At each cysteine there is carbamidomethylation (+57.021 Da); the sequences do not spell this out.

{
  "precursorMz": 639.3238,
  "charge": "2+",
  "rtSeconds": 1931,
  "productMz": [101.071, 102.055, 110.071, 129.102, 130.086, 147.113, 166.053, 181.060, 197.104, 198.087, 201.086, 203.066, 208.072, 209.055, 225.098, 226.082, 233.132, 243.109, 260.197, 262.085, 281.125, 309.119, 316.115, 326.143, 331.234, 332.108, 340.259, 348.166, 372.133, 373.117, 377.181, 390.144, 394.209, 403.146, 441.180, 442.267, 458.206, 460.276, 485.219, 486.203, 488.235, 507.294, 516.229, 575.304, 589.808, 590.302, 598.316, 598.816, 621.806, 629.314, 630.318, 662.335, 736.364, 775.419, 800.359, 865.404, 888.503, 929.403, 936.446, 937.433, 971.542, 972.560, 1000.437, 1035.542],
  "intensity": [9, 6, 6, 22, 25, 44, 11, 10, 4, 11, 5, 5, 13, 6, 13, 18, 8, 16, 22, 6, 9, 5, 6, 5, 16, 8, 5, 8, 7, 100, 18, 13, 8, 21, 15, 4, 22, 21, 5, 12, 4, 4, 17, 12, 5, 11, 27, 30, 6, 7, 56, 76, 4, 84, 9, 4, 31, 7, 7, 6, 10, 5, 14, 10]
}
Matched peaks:
147.113: y1 +K
260.197: y2 +I
331.234: y3 +A
460.276: y4 +E
575.304: y5 +D
662.335: y6 +S
775.419: y7 +L
888.503: y8 +I
1035.542: y9 +M[Oxidation]
243.109: b2 +QN
390.144: b3 +M[Oxidation]
129.102: y1-H2O
130.086: y1-NH3
442.267: y4-H2O
971.542: y9-CH4SO
225.098: b2-H2O
226.082: b2-NH3
326.143: b3-CH4SO
372.133: b3-H2O
373.117: b3-NH3
485.219: b4-H2O
486.203: b4-NH3
800.359: b7-H2O
929.403: b8-H2O
1000.437: b9-H2O
101.071: a1
630.318: p-H2O++
201.086: int(EA)
203.066: int(SD)
262.085: int(NM[Oxidation])
316.115: int(DEA)
332.108: int(SDE)
403.146: int(SDEA)
102.055: immonium E
Top candidate: QNM[Oxidation]ILSDEAIK, 0.99
Mods: oxidation on M3; Mass error: -0.2 ppm; Bonds covered: 9 of 10

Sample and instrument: The sample originates from Homo sapiens. Conditions of this sample: method: Q Exactive, LC-MS/MS. Proteins were cut into peptides with trypsin. Ion dissociation was performed by HCD.